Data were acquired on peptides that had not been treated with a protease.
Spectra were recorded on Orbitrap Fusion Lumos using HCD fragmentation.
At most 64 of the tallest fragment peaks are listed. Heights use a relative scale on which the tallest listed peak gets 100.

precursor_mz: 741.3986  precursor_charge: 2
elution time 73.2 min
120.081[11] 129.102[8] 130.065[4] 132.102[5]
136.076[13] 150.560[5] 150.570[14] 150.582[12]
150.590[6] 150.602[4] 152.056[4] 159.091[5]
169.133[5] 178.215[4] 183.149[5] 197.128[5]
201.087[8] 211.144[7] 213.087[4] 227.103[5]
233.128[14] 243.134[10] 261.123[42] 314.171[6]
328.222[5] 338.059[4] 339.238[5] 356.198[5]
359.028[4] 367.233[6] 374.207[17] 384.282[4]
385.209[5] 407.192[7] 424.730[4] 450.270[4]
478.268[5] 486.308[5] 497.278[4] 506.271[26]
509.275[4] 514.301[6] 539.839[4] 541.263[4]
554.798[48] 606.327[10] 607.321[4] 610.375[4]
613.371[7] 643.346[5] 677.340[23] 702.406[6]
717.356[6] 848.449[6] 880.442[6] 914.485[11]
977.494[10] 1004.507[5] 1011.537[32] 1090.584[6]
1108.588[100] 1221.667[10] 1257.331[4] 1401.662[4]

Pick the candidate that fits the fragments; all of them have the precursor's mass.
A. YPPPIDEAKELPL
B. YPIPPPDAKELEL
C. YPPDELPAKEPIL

B, that is, YPIPPPDAKELEL.

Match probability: 99%
Peak annotations:
* 132.102 = y1
* 136.076 = Imm-Y
* 183.149 = internal-PI-CO
* 211.144 = internal-PI
* 213.087 = internal-PD
* 233.128 = a2
* 243.134 = y2-H2O
* 261.123 = b2
* 356.198 = b3-H2O
* 374.207 = b3
* 407.192 = internal-PPPD
* 506.271 = y9++
* 509.275 = internal-PPDAK
* 541.263 = internal-PDAKE
* 554.798 = b10++
* 606.327 = internal-PPPDAK
* 702.406 = y6
* 914.485 = y8
* 1011.537 = y9
* 1090.584 = y10-H2O
* 1108.588 = b10
* 1221.667 = b11